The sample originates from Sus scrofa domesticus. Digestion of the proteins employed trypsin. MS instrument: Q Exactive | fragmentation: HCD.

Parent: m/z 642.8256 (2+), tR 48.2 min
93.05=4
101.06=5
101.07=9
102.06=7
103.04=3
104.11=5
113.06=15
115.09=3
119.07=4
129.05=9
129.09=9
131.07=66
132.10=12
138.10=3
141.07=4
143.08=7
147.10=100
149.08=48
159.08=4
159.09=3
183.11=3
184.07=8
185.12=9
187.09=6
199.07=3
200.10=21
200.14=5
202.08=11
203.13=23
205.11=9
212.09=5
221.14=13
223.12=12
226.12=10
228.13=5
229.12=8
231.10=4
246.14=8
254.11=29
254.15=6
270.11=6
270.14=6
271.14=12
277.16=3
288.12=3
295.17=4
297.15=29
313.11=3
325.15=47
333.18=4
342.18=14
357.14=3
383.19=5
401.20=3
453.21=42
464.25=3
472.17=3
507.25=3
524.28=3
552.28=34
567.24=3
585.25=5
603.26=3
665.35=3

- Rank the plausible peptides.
  1. [Gln->pyro-Glu]-QAAAQVLGTESNI, firm, 99%

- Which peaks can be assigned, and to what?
  b4 (325.15), b5 (453.21), b6 (552.28), b3 (254.11), a4 (297.15), int. AAAQ (342.18), y1 (132.10), int. AAQ (271.14), a3 (226.12), immonium Q (101.07), y2 (246.14), y2-NH3 (229.12), immonium E (102.06), int. GTE-H2O (270.11), y2-H2O (228.13), y3 (333.18), a6 (524.28), y6-NH3 (603.26), b7 (665.35), int. LGTE (401.20), int. GTE (288.12)

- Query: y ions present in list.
  y1, y2 and y3.

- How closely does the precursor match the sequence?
  Calculated m/z 642.8251 implies an error of +0.7 ppm.

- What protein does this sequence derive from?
  Protoporphyrinogen oxidase (PPOX, A0A8D1F5C1), residues 538 to 550 (shared; other genes: 1).

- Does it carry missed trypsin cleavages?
  It has none.